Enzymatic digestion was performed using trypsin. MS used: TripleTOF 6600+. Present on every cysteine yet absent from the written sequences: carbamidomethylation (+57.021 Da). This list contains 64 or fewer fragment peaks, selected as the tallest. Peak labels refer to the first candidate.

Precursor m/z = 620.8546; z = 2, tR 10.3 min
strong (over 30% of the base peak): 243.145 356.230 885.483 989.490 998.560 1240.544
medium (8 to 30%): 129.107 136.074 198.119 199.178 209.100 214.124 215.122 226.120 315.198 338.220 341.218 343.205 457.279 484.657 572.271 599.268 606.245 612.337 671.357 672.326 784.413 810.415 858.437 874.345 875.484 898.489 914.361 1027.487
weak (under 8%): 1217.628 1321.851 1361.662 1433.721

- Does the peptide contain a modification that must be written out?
  No modifications to list.

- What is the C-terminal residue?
  R, arginine.

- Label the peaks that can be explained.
  226.12: b_2-NH3 | 243.15: b_2 | 338.22: b_3-H2O | 343.21: y_3 | 356.23: b_3 | 457.28: b_4 | 572.27: y_5 | 612.34: precursor-NH3^2+ | 671.36: y_6 | 885.48: y_8 | 898.49: b_8 | 998.56: y_9

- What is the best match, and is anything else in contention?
  NKITLVNDPAR [almost certain, 99%]

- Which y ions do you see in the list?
  y3, y5, y6, y8 and y9.

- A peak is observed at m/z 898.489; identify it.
  m/z 898.489 corresponds to b_8, i.e. the first 8 residues (NKITLVND), charge 1+.

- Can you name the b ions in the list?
  b2, b3, b4 and b8.

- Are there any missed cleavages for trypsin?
  1 left uncut: after K2.